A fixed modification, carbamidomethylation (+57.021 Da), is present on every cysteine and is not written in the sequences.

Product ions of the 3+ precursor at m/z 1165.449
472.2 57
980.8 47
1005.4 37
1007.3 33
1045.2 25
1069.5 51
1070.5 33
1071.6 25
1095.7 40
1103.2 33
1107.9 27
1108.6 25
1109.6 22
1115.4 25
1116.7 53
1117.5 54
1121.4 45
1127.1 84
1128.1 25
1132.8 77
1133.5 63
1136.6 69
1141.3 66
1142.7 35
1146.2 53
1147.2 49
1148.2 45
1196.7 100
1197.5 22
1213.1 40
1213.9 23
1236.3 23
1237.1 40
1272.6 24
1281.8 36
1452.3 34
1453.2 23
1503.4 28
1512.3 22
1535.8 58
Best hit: GS(ph)AES(ph)PDEGITTTEGEGECEQTPEELEPVEK (85%); or other (15%)
Modifications: phosphorylation on S2 and phosphorylation on S5; Theoretical neutral mass: 3493.3529 Da; Bond coverage: 10 of 30; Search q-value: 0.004; Precursor neutral mass: 3493.325 Da; Residues whose order the peaks leave open: G1-E4, P6-E8, G9-I10, G15-T22, P23-E27, P28-K31
Annotation:
m/z 472.2: y4
m/z 1069.5: y9
m/z 980.8: y17²⁺
m/z 1045.2: y18²⁺
m/z 1095.7: y19²⁺
m/z 1146.2: y20²⁺
m/z 1196.7: y21²⁺
m/z 1281.8: y23²⁺
m/z 1452.3: y26²⁺
m/z 1535.8: y27²⁺
m/z 1103.2: b10
m/z 1512.3: b27²⁺
m/z 1272.6: y23-H2O²⁺
m/z 1005.4: b10-H3PO4
m/z 1213.1: b23-H3PO4²⁺ or b22²⁺
m/z 1132.8: precursor-H3PO4³⁺
m/z 1070.5: y9 M+1

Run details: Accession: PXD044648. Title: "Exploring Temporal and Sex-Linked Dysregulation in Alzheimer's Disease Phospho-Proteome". Material from Mus musculus was analysed. Experimental condition: material: hippocampus; time: 9 months of age; extract: TiO2-enriched phosphopeptides. Protein digestion was performed with trypsin. Run on LTQ Orbitrap Elite, fragmented with CID. Fragment masses are of low resolution, good to about 0.5 m/z.